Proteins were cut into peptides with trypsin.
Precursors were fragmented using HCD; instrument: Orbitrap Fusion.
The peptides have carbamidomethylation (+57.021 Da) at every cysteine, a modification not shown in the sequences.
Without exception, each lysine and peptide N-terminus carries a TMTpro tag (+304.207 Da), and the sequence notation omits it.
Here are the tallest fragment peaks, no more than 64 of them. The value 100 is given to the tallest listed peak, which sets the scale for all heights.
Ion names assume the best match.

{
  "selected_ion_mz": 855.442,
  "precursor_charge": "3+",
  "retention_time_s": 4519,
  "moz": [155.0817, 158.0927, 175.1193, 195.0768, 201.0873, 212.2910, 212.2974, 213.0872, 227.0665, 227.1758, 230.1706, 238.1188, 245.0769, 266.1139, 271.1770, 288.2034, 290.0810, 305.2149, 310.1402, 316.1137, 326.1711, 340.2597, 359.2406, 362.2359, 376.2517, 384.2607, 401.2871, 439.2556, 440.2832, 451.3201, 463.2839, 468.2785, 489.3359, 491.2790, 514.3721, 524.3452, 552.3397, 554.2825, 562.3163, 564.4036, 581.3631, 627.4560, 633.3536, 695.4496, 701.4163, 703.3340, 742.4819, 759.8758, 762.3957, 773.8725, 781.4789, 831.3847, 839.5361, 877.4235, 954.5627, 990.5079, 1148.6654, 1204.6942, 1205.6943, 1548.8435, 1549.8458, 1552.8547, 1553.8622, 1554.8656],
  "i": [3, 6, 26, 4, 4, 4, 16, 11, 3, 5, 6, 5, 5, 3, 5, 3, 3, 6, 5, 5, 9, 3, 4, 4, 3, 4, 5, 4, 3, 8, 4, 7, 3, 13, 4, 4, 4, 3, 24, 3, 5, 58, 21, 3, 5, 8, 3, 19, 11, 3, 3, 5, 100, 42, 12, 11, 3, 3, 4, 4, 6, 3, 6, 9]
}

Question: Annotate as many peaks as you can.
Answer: 158.0927 is y1-NH3, 175.1193 is y1, 201.0873 is internal EA, 213.0872 is internal DP, 227.0665 is internal ED-H2O, 227.1758 is internal LL, 245.0769 is internal ED, 271.1770 is y2-NH3, 288.2034 is y2, 290.0810 is internal CE, 305.2149 is cleaved tag, 316.1137 is internal AED, 326.1711 is internal LDP, 340.2597 is internal LLL, 362.2359 is b1, 384.2607 is y3-NH3, 401.2871 is y3, 439.2556 is internal PDLL, 463.2839 is a2, 491.2790 is b2, 514.3721 is y4, 552.3397 is internal PDLLL, 562.3163 is b3, 627.4560 is y5, 633.3536 is b4, 742.4819 is y6, 762.3957 is b5, 839.5361 is y7, 877.4235 is b6, 954.5627 is y8, 990.5079 is b7

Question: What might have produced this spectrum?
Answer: GEAAEDLCEM[Oxidation]ALDPDLLLLR
How sure: good, 90%
Other candidates: n/a

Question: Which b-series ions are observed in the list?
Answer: b1, b2, b3, b4, b5, b6 and b7.

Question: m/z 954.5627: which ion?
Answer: The signal at m/z 954.5627 corresponds to y8, namely the last 8 residues (DPDLLLLR), charge 1+.

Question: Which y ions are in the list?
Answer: y1, y2, y3, y4, y5, y6, y7 and y8.

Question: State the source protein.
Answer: Cell cycle and apoptosis regulator 2 (Ccar2, F1LM55), residues 636 to 655 (shared; other genes: 1).